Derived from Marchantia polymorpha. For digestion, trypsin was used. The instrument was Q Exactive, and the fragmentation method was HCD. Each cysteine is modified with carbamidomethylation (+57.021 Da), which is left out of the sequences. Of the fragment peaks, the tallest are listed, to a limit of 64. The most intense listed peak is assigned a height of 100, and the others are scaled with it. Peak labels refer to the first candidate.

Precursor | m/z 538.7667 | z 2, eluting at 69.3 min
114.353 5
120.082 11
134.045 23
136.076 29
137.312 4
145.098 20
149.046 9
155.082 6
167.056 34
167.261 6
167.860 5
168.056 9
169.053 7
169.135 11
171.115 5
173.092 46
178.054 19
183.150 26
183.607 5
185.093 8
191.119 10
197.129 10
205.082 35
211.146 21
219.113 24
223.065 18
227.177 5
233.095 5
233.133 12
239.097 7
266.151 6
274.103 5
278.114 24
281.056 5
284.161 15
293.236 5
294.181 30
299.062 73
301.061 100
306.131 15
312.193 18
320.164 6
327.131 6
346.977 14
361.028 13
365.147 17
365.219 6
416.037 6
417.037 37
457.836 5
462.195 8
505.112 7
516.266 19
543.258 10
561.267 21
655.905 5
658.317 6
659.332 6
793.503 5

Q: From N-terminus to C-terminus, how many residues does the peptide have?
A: Residues: 10.

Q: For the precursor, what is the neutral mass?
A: It comes to 1075.519 Da, via (m/z − 1.00728) × 2.

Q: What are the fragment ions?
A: 134.05 y1, 205.08 y2, 306.13 y3, 516.27 y5, 278.11 b2, 365.15 b3, 462.20 b4, 561.27 b5, 658.32 b6, 543.26 b5-H2O, 266.15 internal SPV-H2O, 284.16 internal SPV, 294.18 internal PVP, 312.19 internal PIT, 136.08 imm Y

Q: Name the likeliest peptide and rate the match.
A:
* YNSPVPITAD | 99%

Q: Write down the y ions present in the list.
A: y1, y2, y3 and y5.

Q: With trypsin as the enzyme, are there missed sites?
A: No.

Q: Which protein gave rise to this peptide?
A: mitochondrial processing peptidase (AXG93_3873s1270, A0A176VI01), residues 39 to 48.

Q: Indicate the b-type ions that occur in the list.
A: b2, b3, b4, b5 and b6.